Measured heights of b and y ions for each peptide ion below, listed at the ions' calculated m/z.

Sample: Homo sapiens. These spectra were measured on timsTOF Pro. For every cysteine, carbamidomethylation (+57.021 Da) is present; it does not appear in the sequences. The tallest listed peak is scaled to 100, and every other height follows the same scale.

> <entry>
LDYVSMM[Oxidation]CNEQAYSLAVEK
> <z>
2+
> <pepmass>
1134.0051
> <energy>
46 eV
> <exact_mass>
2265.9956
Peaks
375.224; 73 "y_3+"
446.261; 54 "y_4+"
491.250; 100 "b_4+"
559.345; 58 "y_5+"
646.377; 79 "y_6+"
709.323; 57 "b_6+"
809.440; 32 "y_7+"
880.477; 69 "y_8+"
1008.536; 60 "y_9+"
1137.579; 21 "y_10+"
1411.652; 20 "y_12+"
1621.633; 18 "b_13+"

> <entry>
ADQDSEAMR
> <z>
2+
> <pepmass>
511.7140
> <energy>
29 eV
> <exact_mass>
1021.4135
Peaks
377.197; 100 "y_3+"
593.271; 39 "y_5+"
708.298; 58 "y_6+"
836.357; 77 "y_7+"
951.384; 61 "y_8+"

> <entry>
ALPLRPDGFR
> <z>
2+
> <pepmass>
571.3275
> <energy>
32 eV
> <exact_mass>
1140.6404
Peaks
379.209; 38 "y_3+"
494.236; 33 "y_4+"
551.366; 18 "b_5+"
591.289; 100 "y_5+"
763.446; 46 "b_7+"
820.468; 38 "b_8+"
860.474; 18 "y_7+"
967.536; 11 "b_9+"

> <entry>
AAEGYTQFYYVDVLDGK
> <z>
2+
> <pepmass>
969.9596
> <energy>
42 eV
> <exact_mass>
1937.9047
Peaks
432.245; 65 "y_4+"
492.209; 45 "b_5+"
531.314; 100 "y_5+"
593.257; 63 "b_6+"
646.341; 51 "y_6+"
721.315; 51 "b_7+"
745.409; 65 "y_7+"
868.384; 49 "b_8+"
908.472; 49 "y_8+"
1031.447; 38 "b_9+"
1071.536; 65 "y_9+"
1218.604; 47 "y_10+"
1346.663; 80 "y_11+"
1408.606; 56 "b_12+"
1447.710; 35 "y_12+"
1610.774; 26 "y_13+"

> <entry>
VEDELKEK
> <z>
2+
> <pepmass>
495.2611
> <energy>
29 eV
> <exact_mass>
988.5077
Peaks
276.155; 65 "y_2+"
404.250; 100 "y_3+"
517.334; 68 "y_4+"
586.272; 61 "b_5+"
646.377; 59 "y_5+"
714.367; 92 "b_6+"
761.404; 49 "y_6+"
890.447; 76 "y_7+"

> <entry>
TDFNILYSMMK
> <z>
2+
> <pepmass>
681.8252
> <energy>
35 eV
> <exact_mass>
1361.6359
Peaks
478.193; 63 "b_4+"
496.226; 51 "y_4+"
591.277; 69 "b_5+"
659.289; 60 "y_5+"
704.361; 100 "b_6+"
772.373; 40 "y_6+"
885.457; 42 "y_7+"
999.500; 45 "y_8+"
1146.569; 51 "y_9+"
1261.596; 48 "y_10+"

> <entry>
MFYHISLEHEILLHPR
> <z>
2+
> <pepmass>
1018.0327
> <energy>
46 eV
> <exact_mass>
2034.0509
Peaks
442.180; 40 "b_3+"
522.315; 100 "y_4+"
692.323; 78 "b_5+"
748.483; 41 "y_6+"
1014.584; 43 "y_8+"
1143.627; 12 "y_9+"
1256.711; 31 "y_10+"
1343.743; 15 "y_11+"